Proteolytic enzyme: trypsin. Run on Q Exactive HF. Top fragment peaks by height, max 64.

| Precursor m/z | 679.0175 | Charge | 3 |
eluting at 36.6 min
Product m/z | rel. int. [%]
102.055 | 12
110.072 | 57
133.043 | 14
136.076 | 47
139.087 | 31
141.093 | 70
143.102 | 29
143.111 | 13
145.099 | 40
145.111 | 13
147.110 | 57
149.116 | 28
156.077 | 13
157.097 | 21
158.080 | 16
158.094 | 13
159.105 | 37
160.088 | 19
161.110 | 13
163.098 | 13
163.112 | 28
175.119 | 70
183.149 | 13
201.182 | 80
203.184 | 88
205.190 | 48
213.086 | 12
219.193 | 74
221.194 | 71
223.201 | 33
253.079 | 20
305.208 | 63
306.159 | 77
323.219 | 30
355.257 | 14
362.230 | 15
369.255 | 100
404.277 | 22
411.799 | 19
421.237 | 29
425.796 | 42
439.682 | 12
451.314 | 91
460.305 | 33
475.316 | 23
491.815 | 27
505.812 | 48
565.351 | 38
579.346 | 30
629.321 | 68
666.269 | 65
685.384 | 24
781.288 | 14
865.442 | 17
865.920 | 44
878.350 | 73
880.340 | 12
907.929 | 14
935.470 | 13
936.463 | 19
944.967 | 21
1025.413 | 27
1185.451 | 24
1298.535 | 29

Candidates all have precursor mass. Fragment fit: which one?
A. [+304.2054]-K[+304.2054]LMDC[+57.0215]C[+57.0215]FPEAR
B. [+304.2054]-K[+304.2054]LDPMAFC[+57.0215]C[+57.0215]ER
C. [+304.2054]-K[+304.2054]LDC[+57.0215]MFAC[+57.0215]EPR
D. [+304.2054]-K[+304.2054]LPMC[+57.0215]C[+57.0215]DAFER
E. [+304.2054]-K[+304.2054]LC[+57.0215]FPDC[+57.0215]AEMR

Answer: E
The number of matched b and y ions is 5 for A, 5 for B, 5 for C, 5 for D and 15 for E.

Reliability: firm, 99%
Fragment assignments:
b1^2: 369.255
y2: 306.159
y7: 878.350
y1: 175.119
y5: 666.269
b3^2: 505.812
b2^2: 425.796
b4^2: 579.346
y10: 1298.535
y8: 1025.413
y9: 1185.451
b6^2: 685.384
b9^2: 865.442
y6: 781.288
Imm-C(cam): 133.043
y1-NH3: 158.094
Imm-E: 102.055
y7^2: 439.682